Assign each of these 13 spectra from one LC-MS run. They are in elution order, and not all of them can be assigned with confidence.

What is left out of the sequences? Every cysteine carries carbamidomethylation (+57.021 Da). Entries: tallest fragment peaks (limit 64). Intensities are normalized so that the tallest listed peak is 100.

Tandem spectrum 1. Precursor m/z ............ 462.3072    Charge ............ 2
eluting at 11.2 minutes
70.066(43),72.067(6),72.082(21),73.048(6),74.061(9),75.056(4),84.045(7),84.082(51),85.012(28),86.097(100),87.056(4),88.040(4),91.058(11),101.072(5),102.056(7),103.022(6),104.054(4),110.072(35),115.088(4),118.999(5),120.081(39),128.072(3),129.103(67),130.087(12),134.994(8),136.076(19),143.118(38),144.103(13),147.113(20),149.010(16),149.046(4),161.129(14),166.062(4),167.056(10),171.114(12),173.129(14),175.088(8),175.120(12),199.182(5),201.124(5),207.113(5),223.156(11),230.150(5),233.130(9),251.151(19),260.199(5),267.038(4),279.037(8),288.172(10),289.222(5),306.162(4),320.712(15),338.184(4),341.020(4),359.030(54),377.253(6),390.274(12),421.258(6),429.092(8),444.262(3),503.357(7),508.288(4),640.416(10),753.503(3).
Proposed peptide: GIIHITK[Methyl]K
Confidence in the match: 0.65
Not ruled out: GIIHITKK[Methyl] - 0.05
Peaks accounted for under the best match: imm(T) (74.061) | imm(K-NH3) (84.082) | imm(L/I) (86.097) | imm(H) (110.072) | y1-H2O (129.103) | y1-NH3 (130.087) | a2 (143.118) | y1 (147.113) | b2 (171.114) | y2 (289.222) | y5^2 (320.712) | y6^2 (377.253) | y3 (390.274) | b4 (421.258) | y4 (503.357) | y5 (640.416) | y6 (753.503)

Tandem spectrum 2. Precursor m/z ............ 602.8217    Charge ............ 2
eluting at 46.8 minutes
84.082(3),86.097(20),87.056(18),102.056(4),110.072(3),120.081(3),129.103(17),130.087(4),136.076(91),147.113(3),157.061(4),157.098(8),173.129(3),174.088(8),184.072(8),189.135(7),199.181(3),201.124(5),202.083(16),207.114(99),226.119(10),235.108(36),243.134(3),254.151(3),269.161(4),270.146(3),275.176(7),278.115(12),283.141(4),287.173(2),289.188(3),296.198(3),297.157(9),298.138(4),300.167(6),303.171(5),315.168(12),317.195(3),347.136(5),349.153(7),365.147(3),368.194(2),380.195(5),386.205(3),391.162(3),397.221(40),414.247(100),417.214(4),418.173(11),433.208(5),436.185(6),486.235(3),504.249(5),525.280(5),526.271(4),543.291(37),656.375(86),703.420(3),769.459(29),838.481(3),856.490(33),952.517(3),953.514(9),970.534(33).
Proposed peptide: AYNSLLEPQR[Methyl]
Confidence in the match: 0.90
Mods: methylation on R10
Chemical formula: C53H85N15O17
Species: Kuenenia stuttgartiensis
Peaks accounted for: imm(L/I) (86.097) | imm(N) (87.056) | imm(E) (102.056) | imm(Y) (136.076) | internal-SL-CO (173.129) | internal-NS-CO (174.088) | internal-NS-H2O (184.072) | y1 (189.135) | internal-SL (201.124) | internal-NS (202.083) | a2 (207.114) | internal-PQ (226.119) | b2 (235.108) | internal-LE (243.134) | internal-YN (278.115) | internal-NSL-H2O (297.157) | y2-NH3 (300.167) | internal-NSL (315.168) | y2 (317.195) | internal-YNS-H2O (347.136) | b3 (349.153) | internal-YNS (365.147) | y3-NH3 (397.221) | y3 (414.247) | b4-H2O (418.173) | b4 (436.185) | y4-H2O (525.280) | y4 (543.291) | y5 (656.375) | y6 (769.459) | y7-H2O (838.481) | y7 (856.490) | y8-H2O (952.517) | y8-NH3 (953.514) | y8 (970.534)

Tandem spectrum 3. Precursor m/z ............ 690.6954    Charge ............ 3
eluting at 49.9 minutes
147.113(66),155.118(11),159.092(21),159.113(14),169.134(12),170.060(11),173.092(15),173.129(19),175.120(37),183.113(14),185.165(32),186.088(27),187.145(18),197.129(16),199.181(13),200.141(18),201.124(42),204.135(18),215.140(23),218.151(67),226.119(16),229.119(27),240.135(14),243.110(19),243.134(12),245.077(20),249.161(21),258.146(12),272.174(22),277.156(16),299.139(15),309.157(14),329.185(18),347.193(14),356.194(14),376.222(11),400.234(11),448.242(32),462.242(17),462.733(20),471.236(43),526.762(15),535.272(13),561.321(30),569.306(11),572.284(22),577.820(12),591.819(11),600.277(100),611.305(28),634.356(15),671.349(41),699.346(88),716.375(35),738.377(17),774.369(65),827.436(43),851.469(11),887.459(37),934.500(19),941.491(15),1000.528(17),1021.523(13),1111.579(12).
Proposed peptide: RGQEEVKNQLIYYTEAK isolated at M+1
Confidence in the match: 0.99
Mods: none
Chemical formula: C91H145N25O30
Species: Kuenenia stuttgartiensis
Peaks accounted for: y1 (147.113) | internal-GQ (186.088) | y2-H2O (200.141) | y2-NH3 (201.124) | y2 (218.151) | internal-EV (229.119) | internal-NQ (243.110) | internal-IY-CO (249.161) | internal-IY (277.156) | y3-H2O (329.185) | y3 (347.193) | internal-NQL (356.194) | y4 (448.242) | b8-H2O^2 (462.242) | b8-NH3^2 (462.733) | b4 (471.236) | b9-NH3^2 (526.762) | b9^2 (535.272) | a5 (572.284) | b10^2 (591.819) | b5 (600.277) | y5 (611.305) | a6 (671.349) | b6 (699.346) | y6 (774.369) | b7 (827.436) | y7 (887.459) | b8 (941.491) | y8 (1000.528) | y9-NH3 (1111.579)

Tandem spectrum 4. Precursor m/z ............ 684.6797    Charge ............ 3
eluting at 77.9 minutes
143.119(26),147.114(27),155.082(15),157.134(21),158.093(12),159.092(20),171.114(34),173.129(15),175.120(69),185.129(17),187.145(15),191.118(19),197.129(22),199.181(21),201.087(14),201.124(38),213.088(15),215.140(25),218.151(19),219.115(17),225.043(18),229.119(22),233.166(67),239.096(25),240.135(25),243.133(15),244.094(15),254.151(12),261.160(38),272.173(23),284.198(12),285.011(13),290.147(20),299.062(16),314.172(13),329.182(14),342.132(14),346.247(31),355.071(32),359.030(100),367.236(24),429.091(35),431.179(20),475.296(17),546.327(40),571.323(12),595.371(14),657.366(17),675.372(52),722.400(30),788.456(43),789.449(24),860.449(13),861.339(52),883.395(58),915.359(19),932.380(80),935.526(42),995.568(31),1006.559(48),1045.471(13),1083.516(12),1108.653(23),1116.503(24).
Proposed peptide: KNEEMNDAIAFLEAEKAK isolated at M+1
Confidence in the match: 0.99
Mods: none
Chemical formula: C88H143N23O31S
Species: Kuenenia stuttgartiensis
Peaks accounted for: y1 (147.114) | y2-NH3 (201.124) | y2 (218.151) | internal-LEA (314.172) | y6-H2O^2 (329.182) | y3 (346.247) | b7^2 (431.179) | y4 (475.296) | y5 (546.327) | y6-H2O (657.366) | y6 (675.372) | y7 (788.456) | b7 (861.339) | b8-NH3 (915.359) | b8 (932.380) | y8 (935.526) | y9 (1006.559) | b9 (1045.471) | b10 (1116.503)

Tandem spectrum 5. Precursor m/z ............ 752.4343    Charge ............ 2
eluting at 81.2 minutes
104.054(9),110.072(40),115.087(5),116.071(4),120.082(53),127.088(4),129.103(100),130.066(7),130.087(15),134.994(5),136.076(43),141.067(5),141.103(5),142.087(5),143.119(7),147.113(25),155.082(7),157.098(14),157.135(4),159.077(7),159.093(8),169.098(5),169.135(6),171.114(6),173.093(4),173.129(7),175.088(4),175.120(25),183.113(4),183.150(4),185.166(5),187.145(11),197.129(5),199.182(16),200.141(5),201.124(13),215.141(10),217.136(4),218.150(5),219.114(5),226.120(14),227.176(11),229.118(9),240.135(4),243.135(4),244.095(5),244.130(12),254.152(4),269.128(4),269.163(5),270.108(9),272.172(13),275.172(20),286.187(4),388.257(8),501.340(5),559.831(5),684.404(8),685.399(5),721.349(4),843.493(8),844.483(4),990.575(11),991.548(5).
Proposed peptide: GVLDKFNVELIGAK isolated at M+1
Confidence in the match: 0.95
Mods: none
Chemical formula: C69H115N17O20
Species: Kuenenia stuttgartiensis
Peaks accounted for: imm(F) (120.082) | a2 (129.103) | y1-NH3 (130.087) | internal-IG-CO (143.119) | y1 (147.113) | b2 (157.098) | internal-IG (171.114) | internal-LI-CO (199.182) | y2-H2O (200.141) | y2-NH3 (201.124) | internal-EL-CO (215.141) | y2 (218.150) | internal-LI (227.176) | internal-LD (229.118) | internal-EL (243.135) | internal-DK (244.130) | y3 (275.172) | y4 (388.257) | y5 (501.340) | y10^2 (559.831) | y8 (843.493) | y9 (990.575)

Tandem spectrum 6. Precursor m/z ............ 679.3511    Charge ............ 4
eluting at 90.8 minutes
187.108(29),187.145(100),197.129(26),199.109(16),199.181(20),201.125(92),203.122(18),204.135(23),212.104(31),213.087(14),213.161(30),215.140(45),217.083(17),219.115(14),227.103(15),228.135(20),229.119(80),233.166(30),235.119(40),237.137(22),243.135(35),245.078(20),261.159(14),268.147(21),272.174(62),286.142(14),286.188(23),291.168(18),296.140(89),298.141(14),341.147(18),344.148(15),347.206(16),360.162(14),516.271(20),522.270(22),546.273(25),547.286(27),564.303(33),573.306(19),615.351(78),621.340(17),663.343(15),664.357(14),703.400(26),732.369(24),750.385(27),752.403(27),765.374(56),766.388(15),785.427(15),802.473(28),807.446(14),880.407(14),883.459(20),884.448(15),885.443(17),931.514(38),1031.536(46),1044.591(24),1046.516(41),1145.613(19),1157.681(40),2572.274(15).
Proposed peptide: LDIPSTVHVAFGTDTIYMHPNISGK isolated at M+1
Confidence in the match: 0.90
Mods: none
Chemical formula: C122H189N31O37S
Species: Kuenenia stuttgartiensis
Peaks accounted for: y2-NH3 (187.108) | a2 (201.125) | y2 (204.135) | b2 (229.119) | internal-PST (286.142) | y3 (291.168) | internal-PSTVH (522.270) | y6 (615.351) | internal-PSTVHV (621.340) | y7 (752.403) | y8 (883.459) | y9 (1046.516)

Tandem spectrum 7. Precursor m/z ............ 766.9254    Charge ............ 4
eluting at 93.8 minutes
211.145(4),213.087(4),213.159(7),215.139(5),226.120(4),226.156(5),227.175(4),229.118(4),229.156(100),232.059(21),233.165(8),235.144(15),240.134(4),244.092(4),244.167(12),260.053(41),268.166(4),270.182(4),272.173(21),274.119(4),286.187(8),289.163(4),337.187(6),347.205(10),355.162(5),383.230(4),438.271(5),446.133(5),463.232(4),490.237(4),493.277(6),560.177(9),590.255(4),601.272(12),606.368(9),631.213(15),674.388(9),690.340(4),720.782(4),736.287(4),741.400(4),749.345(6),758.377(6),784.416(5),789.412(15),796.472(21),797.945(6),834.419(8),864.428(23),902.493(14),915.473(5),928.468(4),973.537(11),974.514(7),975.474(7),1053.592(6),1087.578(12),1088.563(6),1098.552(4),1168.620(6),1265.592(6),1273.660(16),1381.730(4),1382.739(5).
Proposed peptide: VYPAPAVGIISTGNELVN[Deamidated]VDEKPSPVQIR isolated at M+1
Confidence in the match: 0.40
Not ruled out: VYPAPAVGIISTGNELVNVDEKPSPVQIR isolated at M+2 - 0.15
Peaks accounted for under the best match: a2 (235.144) | y13^2 (741.400) | y22^3 (789.412) | y7 (796.472) | y14^2 (797.945) | y9 (1053.592) | y10 (1168.620) | y12 (1382.739)

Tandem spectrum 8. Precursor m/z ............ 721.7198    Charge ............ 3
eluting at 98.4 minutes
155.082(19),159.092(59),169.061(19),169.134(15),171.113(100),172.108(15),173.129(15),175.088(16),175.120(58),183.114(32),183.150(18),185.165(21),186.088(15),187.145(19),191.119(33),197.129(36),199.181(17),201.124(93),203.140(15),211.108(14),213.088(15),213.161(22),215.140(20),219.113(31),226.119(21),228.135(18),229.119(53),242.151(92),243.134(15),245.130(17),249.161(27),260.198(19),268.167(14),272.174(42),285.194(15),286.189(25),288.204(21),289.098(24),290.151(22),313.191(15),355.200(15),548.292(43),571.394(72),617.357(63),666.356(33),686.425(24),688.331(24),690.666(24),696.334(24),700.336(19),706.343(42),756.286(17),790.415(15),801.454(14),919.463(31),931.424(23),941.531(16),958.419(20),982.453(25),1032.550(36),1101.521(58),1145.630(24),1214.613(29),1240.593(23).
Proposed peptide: GIAAFAENNKLLEEICQIK isolated at M+2
Confidence in the match: 0.90
Mods: only the fixed ones
Chemical formula: C95H157N25O30S
Species: Kuenenia stuttgartiensis
Peaks accounted for: b2 (171.113) | b3 (242.151) | y2 (260.198) | a4 (285.194) | internal-AAF (290.151) | b4 (313.191) | y4 (548.292) | y6 (790.415) | y7 (919.463) | y8 (1032.550) | y9 (1145.630)

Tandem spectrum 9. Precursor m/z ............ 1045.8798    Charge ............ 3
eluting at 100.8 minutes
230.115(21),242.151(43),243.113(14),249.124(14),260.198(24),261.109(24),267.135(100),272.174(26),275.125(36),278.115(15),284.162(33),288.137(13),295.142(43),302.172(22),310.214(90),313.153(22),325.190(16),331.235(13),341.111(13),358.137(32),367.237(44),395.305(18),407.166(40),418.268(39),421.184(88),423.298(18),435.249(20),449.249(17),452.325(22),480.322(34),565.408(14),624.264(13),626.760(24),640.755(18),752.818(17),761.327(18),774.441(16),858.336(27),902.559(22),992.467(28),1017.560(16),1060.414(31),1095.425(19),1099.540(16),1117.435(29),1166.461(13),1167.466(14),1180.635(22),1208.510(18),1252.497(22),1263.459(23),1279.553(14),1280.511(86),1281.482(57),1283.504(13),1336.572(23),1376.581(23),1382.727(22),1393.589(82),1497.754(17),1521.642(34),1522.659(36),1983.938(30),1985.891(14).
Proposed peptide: IPVIGLGTWTIGGGDEADTTYDKENISAIK isolated at M+1
Confidence in the match: 0.90
Mods: none
Chemical formula: C139H220N34O48
Peaks accounted for: y2 (260.198) | b3 (310.214) | y3 (331.235) | internal-PVIG (367.237) | a4 (395.305) | y4 (418.268) | b4 (423.298) | a5 (452.325) | b5 (480.322) | y7 (774.441) | y19^2 (992.467) | y9 (1017.560) | y21^2 (1099.540) | y10 (1180.635) | y12 (1382.727) | y13 (1497.754) | y19 (1983.938)

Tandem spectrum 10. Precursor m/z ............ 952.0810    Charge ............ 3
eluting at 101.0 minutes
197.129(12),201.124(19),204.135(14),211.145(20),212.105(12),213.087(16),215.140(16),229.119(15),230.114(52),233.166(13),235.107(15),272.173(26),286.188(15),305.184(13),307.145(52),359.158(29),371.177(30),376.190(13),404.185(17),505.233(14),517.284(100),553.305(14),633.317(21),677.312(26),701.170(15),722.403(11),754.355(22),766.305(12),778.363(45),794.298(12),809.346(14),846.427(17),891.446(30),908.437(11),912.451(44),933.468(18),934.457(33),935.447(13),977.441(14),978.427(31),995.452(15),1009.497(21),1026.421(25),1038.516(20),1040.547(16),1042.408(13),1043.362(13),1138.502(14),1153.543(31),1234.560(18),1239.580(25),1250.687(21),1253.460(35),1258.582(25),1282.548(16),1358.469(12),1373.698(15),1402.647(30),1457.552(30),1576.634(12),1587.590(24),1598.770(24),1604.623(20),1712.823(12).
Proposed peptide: unknown

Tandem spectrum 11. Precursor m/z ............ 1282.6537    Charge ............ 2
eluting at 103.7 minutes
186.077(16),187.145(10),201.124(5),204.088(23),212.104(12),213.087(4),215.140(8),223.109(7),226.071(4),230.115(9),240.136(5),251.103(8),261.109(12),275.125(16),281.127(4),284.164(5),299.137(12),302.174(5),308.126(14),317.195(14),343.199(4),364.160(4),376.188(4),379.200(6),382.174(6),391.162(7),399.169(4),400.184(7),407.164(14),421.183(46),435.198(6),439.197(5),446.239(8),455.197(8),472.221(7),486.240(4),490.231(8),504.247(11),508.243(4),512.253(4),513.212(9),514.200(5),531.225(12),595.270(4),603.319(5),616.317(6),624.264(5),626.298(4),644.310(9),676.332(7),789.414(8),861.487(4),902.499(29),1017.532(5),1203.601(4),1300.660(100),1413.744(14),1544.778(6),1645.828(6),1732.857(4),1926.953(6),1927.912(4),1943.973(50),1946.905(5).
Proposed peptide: TISYGVPNSTMIPWDILTEEQR[Methyl]
Confidence in the match: 0.75
Not ruled out: TISYGVPNSTMIPWDILTEE[Methyl]QR - 0.10
Species: Kuenenia stuttgartiensis
Peaks accounted for under the best match: a2 (187.145) | internal-IS (201.124) | internal-PN (212.104) | b2 (215.140) | internal-SY-CO (223.109) | internal-SY (251.103) | internal-PNS-H2O (281.127) | b3-H2O (284.164) | internal-PNS (299.137) | b3 (302.174) | internal-SYG (308.126) | y2 (317.195) | internal-PWD (399.169) | internal-PNST (400.184) | y3 (446.239) | b5-H2O (504.247) | internal-IPWD (512.253) | internal-PNSTM (531.225) | b6-H2O (603.319) | internal-PNSTMI (644.310) | y5 (676.332) | y6 (789.414) | y7 (902.499) | y8 (1017.532) | y9 (1203.601) | y10 (1300.660) | y11 (1413.744) | y12 (1544.778) | y13 (1645.828) | y14 (1732.857) | y16-NH3 (1926.953) | y16 (1943.973)

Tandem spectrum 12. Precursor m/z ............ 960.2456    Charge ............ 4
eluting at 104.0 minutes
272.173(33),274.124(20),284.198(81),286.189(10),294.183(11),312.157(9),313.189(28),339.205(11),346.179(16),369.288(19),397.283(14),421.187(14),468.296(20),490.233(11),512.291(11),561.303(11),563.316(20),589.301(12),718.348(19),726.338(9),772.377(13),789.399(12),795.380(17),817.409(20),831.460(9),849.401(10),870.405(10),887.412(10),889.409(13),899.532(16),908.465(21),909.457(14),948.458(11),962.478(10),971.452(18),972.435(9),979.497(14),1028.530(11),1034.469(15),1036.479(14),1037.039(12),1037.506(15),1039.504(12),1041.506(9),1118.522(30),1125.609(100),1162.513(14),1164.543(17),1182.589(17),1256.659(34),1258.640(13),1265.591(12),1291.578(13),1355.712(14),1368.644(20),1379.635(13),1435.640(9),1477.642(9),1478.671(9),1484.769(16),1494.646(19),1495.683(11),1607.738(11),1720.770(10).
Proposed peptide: IGILPVDKN[Deamidated]GNYFQGFPFTSGVEVMPEGNFLHIAK isolated at M+1
Confidence in the match: 0.45
Not ruled out: IGILPVDKNGN[Deamidated]YFQGFPFTSGVEVMPEGNFLHIAK isolated at M+1 - 0.10
Peaks accounted for under the best match: b3 (284.198) | internal-PVD (312.157) | internal-PFT (346.179) | a4 (369.288) | b4 (397.283) | y4 (468.296) | internal-PFTSG (490.233) | y10^2 (563.316) | internal-PFTSGV (589.301) | y8 (899.532) | y18-H2O^2 (979.497) | y19-NH3^2 (1028.530) | y19^2 (1037.039) | y10 (1125.609) | y11 (1256.659) | y12 (1355.712) | y13 (1484.769)

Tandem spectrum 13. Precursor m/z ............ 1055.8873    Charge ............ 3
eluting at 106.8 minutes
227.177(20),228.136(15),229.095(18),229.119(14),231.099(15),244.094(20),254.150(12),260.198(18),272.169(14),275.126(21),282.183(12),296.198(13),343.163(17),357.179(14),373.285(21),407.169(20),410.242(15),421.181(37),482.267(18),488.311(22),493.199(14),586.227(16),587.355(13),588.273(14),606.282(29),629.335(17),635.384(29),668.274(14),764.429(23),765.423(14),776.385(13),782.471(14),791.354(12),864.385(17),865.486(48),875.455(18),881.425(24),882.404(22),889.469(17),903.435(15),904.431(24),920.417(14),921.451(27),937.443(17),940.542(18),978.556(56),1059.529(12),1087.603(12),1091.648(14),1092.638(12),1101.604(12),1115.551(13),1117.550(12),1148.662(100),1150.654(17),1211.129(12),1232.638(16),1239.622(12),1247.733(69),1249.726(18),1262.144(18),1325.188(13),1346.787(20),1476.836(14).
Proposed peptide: LLTGNFSGM[Oxidation]PVVNNNNEVVGIITEFDLIK isolated at M+2
Confidence in the match: 0.35
Not ruled out: LLTGNFSGM[Oxidation]PVVNNN[Deamidated]NEVVGIITEFDLIK isolated at M+1 - 0.15; LLTGNFSGM[Oxidation]PVVNN[Deamidated]NNEVVGIITEFDLIK isolated at M+1 - 0.15; LLTGNFSGM[Oxidation]PVVNNNN[Deamidated]EVVGIITEFDLIK isolated at M+1 - 0.10
Peaks accounted for under the best match: b2 (227.177) | y2 (260.198) | internal-PVV (296.198) | internal-NEV (343.163) | y3 (373.285) | internal-PVVN (410.242) | b5-NH3 (482.267) | y4 (488.311) | internal-TEFD (493.199) | b6-NH3 (629.335) | y5 (635.384) | y6 (764.429) | y7 (865.486) | b9-NH3 (920.417) | b9 (937.443) | y8 (978.556) | y9 (1091.648) | b11-H2O (1115.551) | y10 (1148.662) | b12 (1232.638) | y11 (1247.733) | y12 (1346.787)

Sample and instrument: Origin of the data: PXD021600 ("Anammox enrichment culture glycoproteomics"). Organisms in this study: Candidatus Kuenenia stuttgartensis and Candidatus Brocadia sapporoensis. Sample conditions: material: enrichment culture biomass. Digestion of the proteins employed trypsin. Mass spectrometer: Q Exactive. Fragmentation method: HCD.